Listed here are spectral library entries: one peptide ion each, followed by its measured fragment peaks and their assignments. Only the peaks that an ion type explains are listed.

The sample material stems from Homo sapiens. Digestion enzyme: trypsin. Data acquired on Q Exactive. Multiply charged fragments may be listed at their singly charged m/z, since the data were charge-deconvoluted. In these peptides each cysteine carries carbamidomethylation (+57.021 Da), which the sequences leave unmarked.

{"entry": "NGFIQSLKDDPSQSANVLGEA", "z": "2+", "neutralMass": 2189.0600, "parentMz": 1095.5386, "peakList": [[276.116, 2.17, "y3"], [300.154, 2.32, "internal-LGE"], [319.139, 8.79, "b3"], [371.192, 1.90, "y4-H2O"], [389.202, 9.52, "y4"], [432.223, 7.24, "b4"], [488.270, 4.77, "y5"], [543.255, 1.20, "b5-NH3"], [560.280, 7.89, "b5"], [602.313, 8.54, "y6"], [630.292, 1.25, "b6-NH3"], [647.316, 3.55, "b6"], [673.352, 2.56, "y7"], [742.385, 1.90, "b7-H2O"], [760.391, 6.53, "b7"], [888.496, 1.28, "b8"], [1072.522, 2.32, "y11"], [1118.545, 3.15, "b10"], [1412.672, 1.69, "b13-H2O"], [1500.693, 2.46, "b14-NH3"], [1570.746, 4.41, "b15-H2O"], [1684.784, 2.35, "b16-H2O"], [1702.799, 11.00, "b16"], [1758.856, 1.85, "y17"], [1773.880, 3.84, "a17"], [1784.845, 5.47, "b17-NH3"], [1801.873, 32.30, "b17"], [1871.920, 1.60, "y18"], [1897.942, 2.53, "b18-NH3"], [1914.953, 20.34, "b18"], [1953.958, 1.73, "b19-H2O"], [1971.976, 4.37, "b19"], [2101.015, 11.76, "b20"], [2190.062, 100.00, "precursor"]]}
Assignment confidence: very strong, 99%